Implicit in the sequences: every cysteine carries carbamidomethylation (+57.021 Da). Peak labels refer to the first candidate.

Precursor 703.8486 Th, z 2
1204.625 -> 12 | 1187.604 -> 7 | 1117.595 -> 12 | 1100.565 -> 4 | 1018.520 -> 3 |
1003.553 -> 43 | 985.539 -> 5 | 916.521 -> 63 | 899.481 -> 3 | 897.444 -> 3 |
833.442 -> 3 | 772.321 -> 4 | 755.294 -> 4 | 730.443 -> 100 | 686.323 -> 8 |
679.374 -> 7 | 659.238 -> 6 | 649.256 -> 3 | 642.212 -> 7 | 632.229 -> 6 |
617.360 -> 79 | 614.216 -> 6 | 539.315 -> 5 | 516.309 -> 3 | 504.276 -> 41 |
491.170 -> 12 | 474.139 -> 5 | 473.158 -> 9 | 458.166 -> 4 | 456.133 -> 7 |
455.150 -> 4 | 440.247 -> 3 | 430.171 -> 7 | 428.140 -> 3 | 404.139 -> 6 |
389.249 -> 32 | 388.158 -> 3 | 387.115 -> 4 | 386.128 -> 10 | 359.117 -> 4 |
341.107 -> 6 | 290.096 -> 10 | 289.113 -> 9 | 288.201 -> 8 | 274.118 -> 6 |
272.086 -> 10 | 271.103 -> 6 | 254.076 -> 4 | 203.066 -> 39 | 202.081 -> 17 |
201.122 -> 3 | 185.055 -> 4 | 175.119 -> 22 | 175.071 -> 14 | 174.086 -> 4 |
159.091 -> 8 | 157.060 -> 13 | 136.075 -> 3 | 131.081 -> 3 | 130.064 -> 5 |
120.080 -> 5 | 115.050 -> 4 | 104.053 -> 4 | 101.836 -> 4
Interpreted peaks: y1 175.12, y2 288.20, y3 389.25, y4 504.28, y5 617.36, y6 730.44, y7 916.52, y8 1003.55, y9 1117.60, y10 1204.63, b2 203.07, b3 290.10, b4 404.14, b5 491.17, y8-H2O 985.54, y9-NH3 1100.57, y10-NH3 1187.60, b2-H2O 185.06, b3-H2O 272.09, b4-H2O 386.13, b4-NH3 387.12, b5-H2O 473.16, b6-H2O 659.24, b7-H2O 772.32, a2 175.07, int. SN-CO 174.09, int. SN 202.08, int. SNS-H2O 271.10, int. SW 274.12, int. SNS 289.11, int. NSW 388.16, immonium W 159.09
ID: SDSNSWLLDTLR
Confidence: very strong
Mods: none | Elemental formula: C60H95N17O22 | Monoisotopic mass: 1405.6838 Da | Error: -0.8 ppm | Share of listed intensity explained: 80% | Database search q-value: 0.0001 | Residues the ladder does not order: S1-D2

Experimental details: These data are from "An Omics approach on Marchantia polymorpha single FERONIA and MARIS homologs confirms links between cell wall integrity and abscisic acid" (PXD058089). Biological source: Marchantia polymorpha. Conditions of this sample: run type: fraction series; material: thallus with rhizoids; pooled conditions: Tak-1, Tak-2, Mpfer-1, Mpmri-1; extract: strong cation exchange fractionation; fraction: SCX fraction 7. Enzyme: trypsin. Spectra from Q Exactive Plus, fragmentation method HCD.